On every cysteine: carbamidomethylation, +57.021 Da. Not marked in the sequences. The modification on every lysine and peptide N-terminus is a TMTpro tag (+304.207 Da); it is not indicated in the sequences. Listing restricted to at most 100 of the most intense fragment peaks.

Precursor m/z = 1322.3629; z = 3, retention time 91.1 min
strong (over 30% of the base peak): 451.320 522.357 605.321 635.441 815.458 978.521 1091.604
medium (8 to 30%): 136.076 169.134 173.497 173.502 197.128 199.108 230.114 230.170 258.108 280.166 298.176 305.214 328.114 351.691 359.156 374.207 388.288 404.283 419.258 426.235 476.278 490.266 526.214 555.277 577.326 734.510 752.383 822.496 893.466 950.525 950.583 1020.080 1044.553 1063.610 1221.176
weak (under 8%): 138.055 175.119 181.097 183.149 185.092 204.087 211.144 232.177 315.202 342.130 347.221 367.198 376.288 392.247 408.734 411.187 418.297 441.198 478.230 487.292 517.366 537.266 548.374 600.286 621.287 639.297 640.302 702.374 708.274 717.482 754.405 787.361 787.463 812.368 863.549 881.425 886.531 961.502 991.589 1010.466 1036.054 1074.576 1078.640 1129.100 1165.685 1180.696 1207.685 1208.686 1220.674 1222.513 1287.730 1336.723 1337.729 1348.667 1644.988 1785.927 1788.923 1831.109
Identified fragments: 451.320 [y1]; 522.357 [y2]; 635.441 [y3]; 734.510 [y4]; 863.549 [y5]; 950.583 [y6]; 1078.640 [y7]; 1207.685 [y8]; 1336.723 [y9]; 419.258 [b1]; 476.278 [b2]; 605.321 [b3]; 702.374 [b4]; 815.458 [b5]; 978.521 [b6]; 1091.604 [b7]; 1287.730 [b9]; 717.482 [y4-NH3]; 961.502 [b6-NH3]; 1074.576 [b7-NH3]; 577.326 [a3]; 787.463 [a5]; 950.525 [a6]; 1063.610 [a7]; 169.134 [internal PV-CO]; 183.149 [internal PL-CO]; 197.128 [internal PV]; 211.144 [internal PL]; 230.114 [internal TQ]; 258.108 [internal QE]; 280.166 [internal PVT-H2O]; 298.176 [internal PVT]; 359.156 [internal TQE]; 374.207 [internal PLY]; 426.235 [internal PVTQ]; 487.292 [internal PLYI]; 555.277 [internal PVTQE]; 136.076 [immonium Y]; 305.214 [tag ion]; 1208.686 [y8 M+1]; 1337.729 [y9 M+1]
Best match: NGEPLYIPVTQEPAPM[Oxidation]TEDLLEEQSEVLAK
Reliability: 99%
Mods: oxidation on M16; Precursor error: +3.6 ppm; Explained intensity: 63%; Residues whose order the peaks leave open: P8-V9, T10-L21

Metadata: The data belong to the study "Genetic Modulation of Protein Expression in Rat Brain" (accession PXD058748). Material from Rattus norvegicus was analysed. Conditions of this sample: material: whole brain. The peptides result from digestion with trypsin. Tandem mass spectra were obtained on Orbitrap Fusion by means of HCD fragmentation.